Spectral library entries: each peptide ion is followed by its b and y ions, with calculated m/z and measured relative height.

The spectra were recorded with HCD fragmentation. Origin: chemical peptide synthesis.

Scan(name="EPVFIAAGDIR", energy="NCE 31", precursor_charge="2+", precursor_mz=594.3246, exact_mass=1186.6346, mzs=np.array([175.119,227.103,266.148,288.203,326.171,358.208,403.230,431.743,460.251,473.239,481.277,531.289,586.324,602.326,657.361,715.410,785.419,862.478,961.547,1058.599]), intensities=np.array([21.4,5.6,0.6,71.5,4.3,2.0,1.9,1.7,11.6,8.0,2.4,28.8,2.5,100.0,0.3,41.2,1.1,32.1,10.5,0.3]), label=["y1","b2","y5++","y2","b3","y7++","y3","y8++","y4","b4","y9++","y5","b5","y6","b6","y7","b8","y8","y9","y10"])

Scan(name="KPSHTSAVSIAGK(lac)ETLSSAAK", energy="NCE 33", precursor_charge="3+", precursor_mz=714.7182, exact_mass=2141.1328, mzs=np.array([147.113,218.150,289.187,319.666,355.185,376.219,404.719,448.235,463.251,503.774,504.777,540.296,576.335,668.865,677.383,709.363,733.386,806.425,808.431,895.463,1006.542,1007.526,1008.547,1063.563,1079.584,1134.600,1136.606,1247.684,1334.716]), intensities=np.array([32.6,22.8,13.6,7.3,13.4,19.6,12.4,41.2,37.2,11.0,20.6,10.6,19.6,8.8,49.5,17.7,6.6,83.8,26.1,53.1,17.2,16.3,19.5,100.0,19.9,54.1,15.7,6.3,7.1]), label=["y1","y2","y3","b6++","b7++","y4","b8++","b9++","y5","y9++","b10++","b11++","y6","b13++","y7","b7","b14++","y8","b8","b9","y9","y20++","b10","y10","b11","y11","b12","y12","y13"])

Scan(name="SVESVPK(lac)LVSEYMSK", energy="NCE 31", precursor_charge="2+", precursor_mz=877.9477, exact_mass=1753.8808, mzs=np.array([147.113,187.108,234.145,316.150,365.185,400.213,403.182,422.199,502.251,528.249,627.326,657.291,744.323,799.420,834.432,843.392,956.476,1156.592,1253.645,1352.713]), intensities=np.array([25.2,42.3,34.5,19.2,9.2,4.5,24.9,1.7,3.4,11.9,89.3,3.1,10.8,3.8,1.9,10.1,13.3,3.2,100.0,11.4]), label=["y1","b2","y2","b3","y3","b7++","b4","y7++","b5","y4","y10++","y5","y6","b7","y14++","y7","y8","y9","y10","y11"])

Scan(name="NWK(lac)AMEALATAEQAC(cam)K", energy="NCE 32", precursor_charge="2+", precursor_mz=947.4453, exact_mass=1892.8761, mzs=np.array([147.113,301.130,501.246,572.283,635.282,703.323,832.366,878.404,903.403,1016.487,1062.525,1087.524,1593.761]), intensities=np.array([32.6,39.5,100.0,46.1,0.7,11.1,10.2,3.4,6.8,7.8,0.4,2.8,0.6]), label=["y1","b2","b3","b4","y5","b5","b6","y8","b7","b8","y10","b9","y14"])

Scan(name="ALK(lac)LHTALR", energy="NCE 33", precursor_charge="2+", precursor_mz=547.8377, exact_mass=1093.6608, mzs=np.array([175.119,185.128,288.203,299.177,355.719,359.240,385.245,455.777,460.288,498.329,512.319,597.347,635.388,710.431,736.435,807.472,910.547,920.556,1023.631]), intensities=np.array([32.2,12.3,7.6,14.6,5.8,11.2,62.3,54.2,39.5,3.5,18.6,100.0,4.4,89.6,4.9,2.6,57.5,1.7,1.7]), label=["y1","b2","y2","y5++","y6++","y3","b3","y7++","y4","b4","y8++","y5","b5","y6","b6","b7","y7","b8","y8"])

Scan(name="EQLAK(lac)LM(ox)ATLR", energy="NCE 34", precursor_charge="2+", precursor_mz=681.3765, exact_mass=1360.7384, mzs=np.array([175.119,258.108,288.203,371.193,389.251,442.230,460.288,460.765,496.284,607.323,720.407,920.523,991.560,1104.645]), intensities=np.array([38.2,74.4,15.1,22.3,14.8,5.0,39.1,7.0,5.4,56.9,100.0,70.6,83.4,54.2]), label=["y1","b2","y2","b3","y3","b4","y4","y7++","y8++","y5","y6","y7","y8","y9"])

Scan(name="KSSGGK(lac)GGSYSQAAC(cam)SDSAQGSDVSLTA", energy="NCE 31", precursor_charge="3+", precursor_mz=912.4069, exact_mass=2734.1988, mzs=np.array([191.103,216.134,304.187,360.188,366.188,391.219,417.209,534.751,598.781,617.325,634.299,669.818,674.347,731.368,818.400,877.426,948.463,981.464,1068.496,1196.554,1267.591,1273.059,1338.628,1498.659]), intensities=np.array([100.0,2.6,12.3,2.2,7.2,6.9,2.2,3.8,7.6,16.3,29.3,14.1,13.4,8.3,16.8,0.9,1.0,11.5,5.6,21.9,10.0,2.4,40.8,5.4]), label=["y2","b2","y3","b4","b8++","y4","b5","b11++","b12++","b6","b13++","b14++","b7","b8","b9","y9","y10","b10","b11","b12","b13","b26++","b14","b15"])

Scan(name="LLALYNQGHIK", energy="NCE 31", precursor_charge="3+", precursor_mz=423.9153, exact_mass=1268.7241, mzs=np.array([147.113,227.175,227.642,260.197,298.213,348.693,397.256,411.297,430.225,454.277,486.767,505.775,522.285,578.827,582.336,688.403,696.379,859.442,972.526,1043.563]), intensities=np.array([77.2,49.2,2.1,52.7,25.7,7.3,17.2,6.6,43.2,37.5,37.6,1.3,41.7,2.3,18.6,5.1,67.8,100.0,17.5,4.3]), label=["y1","b2","y4++","y2","b3","y6++","y3","b4","y7++","y4","y8++","b9++","y9++","y10++","y5","b6","y6","y7","y8","y9"])

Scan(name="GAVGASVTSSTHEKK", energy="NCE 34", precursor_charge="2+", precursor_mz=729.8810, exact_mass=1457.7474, mzs=np.array([129.066,147.113,228.134,285.156,443.225,542.293,656.828,730.373,1055.512,1184.554]), intensities=np.array([11.1,63.9,15.3,4.2,100.0,12.9,8.5,78.4,9.3,47.1]), label=["b2","y1","b3","b4","b6","b7","b14++","b9","b12","b13"])

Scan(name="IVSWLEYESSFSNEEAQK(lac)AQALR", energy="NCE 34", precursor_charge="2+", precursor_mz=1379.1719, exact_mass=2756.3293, mzs=np.array([175.119,213.160,288.203,300.192,359.240,486.271,487.299,558.336,758.452,886.510,957.548,1086.590,1215.633,1329.676,1416.708,1563.776,1650.808,1737.840,1866.883]), intensities=np.array([86.9,26.1,36.2,27.8,26.3,35.1,60.7,89.2,71.3,36.2,88.2,51.1,46.3,56.5,100.0,75.3,55.7,76.3,32.3]), label=["y1","b2","y2","b3","y3","b4","y4","y5","y6","y7","y8","y9","y10","y11","y12","y13","y14","y15","y16"])

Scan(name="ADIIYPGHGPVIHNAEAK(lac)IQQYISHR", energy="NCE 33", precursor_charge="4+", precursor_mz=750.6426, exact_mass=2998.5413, mzs=np.array([175.119,187.071,256.651,300.155,312.178,338.182,399.210,413.239,466.241,512.294,522.783,576.303,589.636,622.841,658.359,675.357,690.365,757.398,758.399,803.416,808.756,815.421,842.926,863.110,878.444,883.950,931.474,940.492,978.502,1035.044,1038.553,1044.558,1067.064,1135.593,1164.104,1212.630,1233.663,1244.675,1315.712,1444.754,1515.791]), intensities=np.array([36.0,24.9,3.3,100.0,18.6,4.0,47.5,31.4,4.9,40.4,6.3,9.1,4.9,7.2,14.6,63.8,4.6,8.9,7.6,85.6,47.7,9.3,6.1,20.3,41.3,15.0,75.4,6.0,25.8,8.2,14.7,40.1,18.4,4.7,9.4,12.8,5.3,16.0,14.8,8.3,9.7]), label=["y1","b2","y4++","b3","y2","y5++","y3","b4","y7++","y4","y8++","b5","y14+++","y9++","y10++","y5","b19+++","y19+++","y12++","y6","y21+++","y13++","b16++","y22+++","b17++","y14++","y7","y15++","b18++","b19++","y17++","y8","y18++","y19++","y20++","y21++","b12","y9","y10","y11","y12"])